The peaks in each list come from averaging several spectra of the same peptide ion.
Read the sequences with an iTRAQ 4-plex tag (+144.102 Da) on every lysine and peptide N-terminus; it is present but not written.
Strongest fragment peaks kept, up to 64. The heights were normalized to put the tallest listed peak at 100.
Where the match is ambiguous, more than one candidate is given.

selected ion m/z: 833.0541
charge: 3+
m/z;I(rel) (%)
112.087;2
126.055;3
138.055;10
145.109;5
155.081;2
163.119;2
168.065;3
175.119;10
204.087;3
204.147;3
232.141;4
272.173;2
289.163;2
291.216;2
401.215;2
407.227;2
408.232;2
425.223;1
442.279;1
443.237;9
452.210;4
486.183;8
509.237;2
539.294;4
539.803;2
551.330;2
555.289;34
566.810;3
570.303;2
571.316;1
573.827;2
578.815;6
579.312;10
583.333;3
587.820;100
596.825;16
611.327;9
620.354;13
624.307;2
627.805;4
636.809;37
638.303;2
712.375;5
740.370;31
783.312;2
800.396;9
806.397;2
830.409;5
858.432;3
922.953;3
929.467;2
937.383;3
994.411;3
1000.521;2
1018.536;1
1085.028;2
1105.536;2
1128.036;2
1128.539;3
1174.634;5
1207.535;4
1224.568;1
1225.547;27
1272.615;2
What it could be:
* SGPGPAEPGSEDPPLSRS(ph)PGPER (strong)
Modified residues: phosphorylation on S18; Formula: C99[13C]3H162N30[15N]O40P; Share of listed intensity explained: 75%
Ions assigned:
| m/z | ion |
|---|---|
| 587.82 | y11-H3PO4 2+ |
| 636.81 | y11 2+ |
| 555.29 | y5 |
| 740.37 | b7 |
| 1225.55 | b12 |
| 175.12 | y1 |
| 611.33 | b6 |
| 800.40 | precursor-H3PO4 3+ |
| 443.24 | b4 |
| 486.18 | PGSED internal |
| 145.11 | whole tag |
| 1174.63 | y11-H3PO4 |
| 830.41 | y16-H3PO4 2+ |
| 712.38 | a7 |
| 627.81 | y11-H2O 2+ |
| 1207.54 | b12-H2O |
| 232.14 | b1 |
| 539.29 | y10-H3PO4 2+ |
| 452.21 | PGPAE internal |
| 922.95 | b18-H3PO4 2+ |
| 204.15 | a1 |
| 583.33 | a6 |
| 401.22 | y3 |
| 624.31 | y6-H3PO4 |
| 1272.62 | y11 |
| 289.16 | b2 |
| 155.08 | GP internal |
| 551.33 | PPLSR internal |
| 539.80 | y10-H3PO4 2+ isotope |
| 112.09 | Imm-R-NH3 |
| 425.22 | b4-H2O |

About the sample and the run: The sample was sourced from Mus musculus. Fragmentation mode: HCD.